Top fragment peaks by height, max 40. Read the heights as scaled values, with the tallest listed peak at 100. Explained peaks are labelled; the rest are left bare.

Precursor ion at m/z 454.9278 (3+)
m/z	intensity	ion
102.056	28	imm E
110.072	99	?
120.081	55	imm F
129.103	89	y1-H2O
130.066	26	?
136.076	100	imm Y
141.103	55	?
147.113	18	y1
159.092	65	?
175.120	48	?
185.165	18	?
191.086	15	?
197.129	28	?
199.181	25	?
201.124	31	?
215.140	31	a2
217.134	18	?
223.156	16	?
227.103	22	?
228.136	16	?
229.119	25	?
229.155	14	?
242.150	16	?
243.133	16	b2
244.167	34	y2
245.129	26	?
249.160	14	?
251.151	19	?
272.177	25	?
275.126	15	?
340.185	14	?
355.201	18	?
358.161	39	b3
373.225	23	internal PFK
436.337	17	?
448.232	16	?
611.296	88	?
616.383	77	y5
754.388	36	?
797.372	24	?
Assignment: LEDIYLPFKPK
How sure: 99%
Formula: C67H103N13O17
Theoretical neutral mass: 1361.7595 Da
Precursor mass error: +1.5 ppm
Bond coverage: 5 of 10
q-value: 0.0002
Observed mass: 1361.762 Da
Order taken from the database: L1-E2, I4-L6, P7-K9

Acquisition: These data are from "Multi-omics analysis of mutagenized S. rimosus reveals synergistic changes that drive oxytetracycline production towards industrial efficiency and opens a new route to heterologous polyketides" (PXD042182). Organism(s): Streptomyces rimosus subsp. rimosus. Conditions of this sample: material: cells. Protease used: trypsin. The instrument was Q Exactive HF. Fragment m/z values are singly charged equivalents where a charge could be assigned, and as recorded otherwise.